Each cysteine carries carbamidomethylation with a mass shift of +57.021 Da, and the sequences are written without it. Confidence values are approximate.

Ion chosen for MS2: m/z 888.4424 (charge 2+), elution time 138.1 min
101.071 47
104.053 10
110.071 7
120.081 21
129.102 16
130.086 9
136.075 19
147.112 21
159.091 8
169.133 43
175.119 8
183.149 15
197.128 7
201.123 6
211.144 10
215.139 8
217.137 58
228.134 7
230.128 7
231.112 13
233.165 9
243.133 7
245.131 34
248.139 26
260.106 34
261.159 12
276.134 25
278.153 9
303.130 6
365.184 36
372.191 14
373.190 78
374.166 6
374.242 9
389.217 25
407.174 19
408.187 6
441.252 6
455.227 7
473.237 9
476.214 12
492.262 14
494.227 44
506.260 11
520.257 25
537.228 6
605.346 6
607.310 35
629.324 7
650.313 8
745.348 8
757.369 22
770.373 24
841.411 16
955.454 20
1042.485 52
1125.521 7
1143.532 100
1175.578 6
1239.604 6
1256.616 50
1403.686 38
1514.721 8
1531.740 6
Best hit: LMQFLTSNAYIESMK
Estimated probability: 0.99
Mods: none
Molecular formula: C79H126N18O24S2
Monoisotopic mass: 1774.8634 Da
Precursor error: +3.9 ppm
Explained intensity: 81%
Cleavages seen: 13 of 14
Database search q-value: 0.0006
Precursor neutral mass: 1774.870 Da
Ions assigned:
* 101.071 = imm Q
* 104.053 = imm M
* 120.081 = imm F
* 129.102 = y1-H2O
* 130.086 = y1-NH3
* 136.075 = imm Y
* 147.112 = y1
* 197.128 = internal LT-H2O
* 215.139 = internal LT
* 217.137 = a2
* 233.165 = internal FL-CO
* 243.133 = internal IE
* 245.131 = b2
* 248.139 = internal QF-CO
* 260.106 = internal MQ
* 261.159 = internal FL
* 276.134 = internal QF
* 278.153 = y2
* 303.130 = internal TSN
* 365.184 = y3
* 373.190 = b3
* 374.166 = internal TSNA
* 389.217 = internal QFL
* 407.174 = internal MQF
* 476.214 = y4-H2O
* 492.262 = a4
* 494.227 = y4
* 520.257 = b4
* 607.310 = y5
* 757.369 = y13-H2O^2
* 770.373 = y6
* 841.411 = y7
* 955.454 = y8
* 1042.485 = y9
* 1125.521 = y10-H2O
* 1143.532 = y10
* 1256.616 = y11
* 1403.686 = y12
* 1514.721 = y13-NH3
* 1531.740 = y13

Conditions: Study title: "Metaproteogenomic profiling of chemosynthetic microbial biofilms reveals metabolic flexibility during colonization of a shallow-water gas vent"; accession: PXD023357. Recorded for this sample: organism: microbial mat metagenome (Epsilon- and Gammaproteobacteria); material: filamentous microbial biofilm; setting: shallow-water marine gas vent, about 3 m depth; extract: total protein, Laemmli buffer and urea, in-gel trypsin digest; method: label-free nanoLC-MS/MS, C18, Q Exactive HF, data-dependent acquisition. The protein sample was treated with trypsin for digestion.